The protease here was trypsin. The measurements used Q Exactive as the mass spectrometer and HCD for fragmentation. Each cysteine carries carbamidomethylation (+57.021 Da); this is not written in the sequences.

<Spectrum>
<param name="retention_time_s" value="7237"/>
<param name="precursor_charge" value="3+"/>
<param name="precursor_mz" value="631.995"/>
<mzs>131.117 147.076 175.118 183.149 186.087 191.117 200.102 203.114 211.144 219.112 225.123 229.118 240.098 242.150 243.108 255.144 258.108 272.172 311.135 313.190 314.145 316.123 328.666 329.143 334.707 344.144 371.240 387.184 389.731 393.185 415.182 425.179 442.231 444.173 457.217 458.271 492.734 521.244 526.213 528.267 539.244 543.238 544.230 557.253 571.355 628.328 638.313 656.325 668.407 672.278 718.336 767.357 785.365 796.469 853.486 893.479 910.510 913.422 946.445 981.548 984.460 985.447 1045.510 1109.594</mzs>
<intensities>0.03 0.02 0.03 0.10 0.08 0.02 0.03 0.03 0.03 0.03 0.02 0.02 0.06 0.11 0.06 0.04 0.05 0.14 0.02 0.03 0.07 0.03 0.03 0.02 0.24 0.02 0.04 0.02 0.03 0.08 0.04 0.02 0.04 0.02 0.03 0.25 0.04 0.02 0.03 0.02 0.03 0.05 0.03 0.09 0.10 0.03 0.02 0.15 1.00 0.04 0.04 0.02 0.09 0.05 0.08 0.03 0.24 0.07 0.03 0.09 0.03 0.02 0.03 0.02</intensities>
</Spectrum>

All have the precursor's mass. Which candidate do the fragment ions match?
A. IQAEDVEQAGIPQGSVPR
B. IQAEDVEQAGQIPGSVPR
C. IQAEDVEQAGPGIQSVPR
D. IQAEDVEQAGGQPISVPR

D, sequence IQAEDVEQAGGQPISVPR. Looking at matched b and y ions, we get 16 for A, 16 for B, 16 for C and 20 for D.

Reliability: almost certain
Peak assignments:
- 175.118: y1
- 272.172: y2
- 371.240: y3
- 458.271: y4
- 571.355: y5
- 668.407: y6
- 334.707: y6++
- 796.469: y7
- 853.486: y8
- 910.510: y9
- 981.548: y10
- 1109.594: y11
- 242.150: b2
- 313.190: b3
- 442.231: b4
- 557.253: b5
- 656.325: b6
- 785.365: b7
- 913.422: b8
- 984.460: b9
- 255.144: y2-NH3
- 389.731: y7-H2O++
- 893.479: y9-NH3
- 225.123: b2-NH3
- 539.244: b5-H2O
- 638.313: b6-H2O
- 767.357: b7-H2O
- 628.328: a6
- 183.149: int PI-CO
- 186.087: int GQ
- 200.102: int QA
- 211.144: int PI
- 229.118: int VE
- 240.098: int EQ-H2O
- 243.108: int GGQ
- 258.108: int EQ
- 311.135: int QAE-H2O
- 314.145: int QAGG
- 329.143: int QAE
- 344.144: int EDV
- 415.182: int AEDV
- 444.173: int QAED